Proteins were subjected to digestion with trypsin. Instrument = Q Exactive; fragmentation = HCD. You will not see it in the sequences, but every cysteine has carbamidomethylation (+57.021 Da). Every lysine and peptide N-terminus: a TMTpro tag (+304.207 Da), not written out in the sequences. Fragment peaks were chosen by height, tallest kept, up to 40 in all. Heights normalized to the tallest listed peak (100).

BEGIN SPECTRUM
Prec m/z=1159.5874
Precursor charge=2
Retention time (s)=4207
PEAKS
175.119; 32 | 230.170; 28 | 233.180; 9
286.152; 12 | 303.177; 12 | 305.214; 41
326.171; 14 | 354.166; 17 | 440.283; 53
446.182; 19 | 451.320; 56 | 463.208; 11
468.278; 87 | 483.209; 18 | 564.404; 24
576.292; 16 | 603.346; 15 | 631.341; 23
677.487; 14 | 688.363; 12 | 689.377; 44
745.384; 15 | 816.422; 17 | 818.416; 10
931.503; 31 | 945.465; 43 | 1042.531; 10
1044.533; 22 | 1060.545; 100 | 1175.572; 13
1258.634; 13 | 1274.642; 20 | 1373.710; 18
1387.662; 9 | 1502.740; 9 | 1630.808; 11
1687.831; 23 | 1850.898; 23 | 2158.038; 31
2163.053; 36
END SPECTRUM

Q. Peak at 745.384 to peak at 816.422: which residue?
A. A residue mass of 71.037, that of alanine (A), matches the observed gap of 71.038.

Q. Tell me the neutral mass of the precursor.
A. The neutral mass is 2317.160 Da, from (m/z − 1.00728) × 2.

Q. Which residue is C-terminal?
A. The residue is arginine (R).

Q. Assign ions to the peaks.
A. 175.119 y1 +R | 303.177 y2 +Q | 463.208 y3 +C | 576.292 y4 +L | 689.377 y5 +L | 818.416 y6 +E | 931.503 y7 +I | 1060.545 y8 +E | 1175.572 y9 +D | 1274.642 y10 +V | 1373.710 y11 +V | 1502.740 y12 +E | 1630.808 y14 +GA | 1687.831 y15 +G | 1850.898 y16 +Y | 468.278 b1 +Y | 631.341 b2 +Y | 688.363 b3 +G | 745.384 b4 +G | 816.422 b5 +A | 945.465 b6 +E | 1044.533 b7 +V | 1258.634 b9 +VD | 1387.662 b10 +E | 286.152 y2-17 | 446.182 y3-17 | 1042.531 y8-18 | 440.283 a1 | 603.346 a2 | 305.214 cleaved tag

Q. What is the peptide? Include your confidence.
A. YYGGAEVVDEIELLCQR (99%)